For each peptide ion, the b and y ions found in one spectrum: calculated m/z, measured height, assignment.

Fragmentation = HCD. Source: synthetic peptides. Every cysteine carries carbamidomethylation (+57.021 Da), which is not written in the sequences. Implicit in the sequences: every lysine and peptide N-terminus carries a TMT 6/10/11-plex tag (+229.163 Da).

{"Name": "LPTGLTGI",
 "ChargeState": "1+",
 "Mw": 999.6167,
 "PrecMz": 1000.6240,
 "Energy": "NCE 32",
 "ms2": {"290.17": [60, "y3"],"343.25": [1000, "b1"],"403.26": [10, "y4"],"440.31": [60, "b2"],"460.28": [20, "y5"],"541.35": [120, "b3"],"561.32": [20, "y6"],"598.38": [180, "b4"],"658.38": [500, "y7"],"711.46": [250, "b5"],"812.51": [130, "b6"],"869.53": [60, "b7"]}}

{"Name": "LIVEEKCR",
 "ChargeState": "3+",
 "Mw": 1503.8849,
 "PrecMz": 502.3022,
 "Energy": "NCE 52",
 "ms2": {"175.12": [400, "y1"],"335.15": [100, "y2"],"343.25": [1000, "b1"],"346.71": [20, "y3++"],"411.23": [10, "y4++"],"456.34": [530, "b2"],"555.41": [160, "b3"],"684.45": [80, "b4"],"692.41": [20, "y3"],"813.49": [20, "b5"],"821.45": [10, "y4"],"950.49": [20, "y5"],"1049.56": [20, "y6"]}}

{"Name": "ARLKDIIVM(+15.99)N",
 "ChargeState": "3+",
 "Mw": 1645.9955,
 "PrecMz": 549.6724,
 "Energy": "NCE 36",
 "ms2": {"133.06": [283, "y1"],"229.16": [38, "b2++"],"280.10": [170, "y2"],"379.16": [38, "y3"],"464.33": [57, "b4++"],"521.84": [1000, "b5++"],"578.38": [510, "b6++"],"634.93": [962, "b7++"],"684.46": [547, "b8++"],"757.98": [57, "b9++"],"1155.76": [38, "b6"],"1268.85": [57, "b7"]}}

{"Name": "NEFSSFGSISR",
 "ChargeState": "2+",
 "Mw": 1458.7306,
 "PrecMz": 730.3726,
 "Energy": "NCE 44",
 "ms2": {"175.12": [1000, "y1"],"262.15": [250, "y2"],"344.21": [600, "b1"],"375.24": [100, "y3"],"462.27": [70, "y4"],"473.26": [760, "b2"],"519.29": [170, "y5"],"620.32": [400, "b3"],"666.36": [110, "y6"],"707.36": [360, "b4"],"753.39": [100, "y7"],"794.39": [550, "b5"],"840.42": [140, "y8"],"941.46": [130, "b6"],"987.49": [240, "y9"],"998.48": [220, "b7"],"1085.51": [140, "b8"],"1116.53": [120, "y10"]}}

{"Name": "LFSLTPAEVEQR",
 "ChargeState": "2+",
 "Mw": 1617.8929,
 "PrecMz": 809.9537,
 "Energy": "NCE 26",
 "ms2": {"175.12": [270, "y1"],"303.18": [910, "y2"],"343.25": [830, "b1"],"432.22": [50, "y3"],"490.32": [480, "b2"],"531.29": [420, "y4"],"577.35": [250, "b3"],"660.33": [40, "y5"],"690.44": [430, "b4"],"731.37": [40, "y6"],"791.49": [1000, "b5"],"828.42": [740, "y7"],"929.47": [420, "y8"],"959.58": [90, "b7"],"1042.55": [240, "y9"],"1088.62": [450, "b8"],"1129.58": [460, "y10"],"1187.69": [200, "b9"],"1276.65": [830, "y11"],"1316.73": [610, "b10"],"1444.79": [160, "b11"]}}

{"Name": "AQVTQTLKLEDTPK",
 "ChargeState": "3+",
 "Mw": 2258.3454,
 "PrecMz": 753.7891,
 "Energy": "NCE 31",
 "ms2": {"301.21": [167, "b1"],"376.28": [333, "y1"],"429.27": [167, "b2"],"473.33": [333, "y2"],"528.33": [83, "b3"],"574.38": [667, "y3"],"664.92": [333, "b8++"],"689.40": [167, "y4"],"701.44": [83, "y8++"],"721.46": [417, "b9++"],"751.96": [83, "y9++"],"785.98": [167, "b10++"],"818.45": [83, "y5"],"843.50": [1000, "b11++"],"866.52": [83, "y11++"],"894.02": [167, "b12++"],"931.53": [83, "y6"],"980.08": [83, "y13++"]}}